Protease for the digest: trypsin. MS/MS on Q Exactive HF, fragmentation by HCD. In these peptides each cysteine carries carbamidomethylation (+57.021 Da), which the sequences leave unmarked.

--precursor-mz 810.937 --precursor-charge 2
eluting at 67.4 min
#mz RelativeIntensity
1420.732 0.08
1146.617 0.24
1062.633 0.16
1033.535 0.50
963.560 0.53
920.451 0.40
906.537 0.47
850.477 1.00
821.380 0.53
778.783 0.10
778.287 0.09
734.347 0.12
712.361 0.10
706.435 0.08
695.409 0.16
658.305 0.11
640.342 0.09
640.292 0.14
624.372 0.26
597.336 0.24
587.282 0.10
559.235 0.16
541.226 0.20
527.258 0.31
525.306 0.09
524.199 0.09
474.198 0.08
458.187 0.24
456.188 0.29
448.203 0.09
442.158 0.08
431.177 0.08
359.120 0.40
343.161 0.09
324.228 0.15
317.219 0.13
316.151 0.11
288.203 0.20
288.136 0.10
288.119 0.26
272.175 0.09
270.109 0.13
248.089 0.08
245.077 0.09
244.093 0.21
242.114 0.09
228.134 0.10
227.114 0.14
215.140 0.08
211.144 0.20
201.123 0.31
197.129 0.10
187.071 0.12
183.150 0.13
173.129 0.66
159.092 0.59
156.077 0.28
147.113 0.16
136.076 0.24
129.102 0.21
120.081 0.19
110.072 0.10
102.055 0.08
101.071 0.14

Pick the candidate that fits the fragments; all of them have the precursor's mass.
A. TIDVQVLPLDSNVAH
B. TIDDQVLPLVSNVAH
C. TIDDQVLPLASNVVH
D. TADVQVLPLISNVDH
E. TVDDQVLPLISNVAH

The answer is TVDDQVLPLISNVAH, option E. For the b and y ions, the match counts are 4 for A, 4 for B, 2 for C, 2 for D and 13 for E.

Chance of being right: 0.99
Fragment annotation:
  101.071 imm Q
  110.072 imm H
  156.077 y1
  173.129 a2
  201.123 b2
  227.114 y2
  316.151 b3
  324.228 LPL internal
  343.161 DQV internal
  359.120 DDQ internal
  431.177 b4
  458.187 VDDQ internal
  525.306 PLISN internal
  527.258 y5
  541.226 b5-H2O
  559.235 b5
  624.372 PLISNV internal
  640.292 b6-H2O
  640.342 y6
  658.305 b6
  850.477 y8
  963.560 y9
  1062.633 y10
  1420.732 y13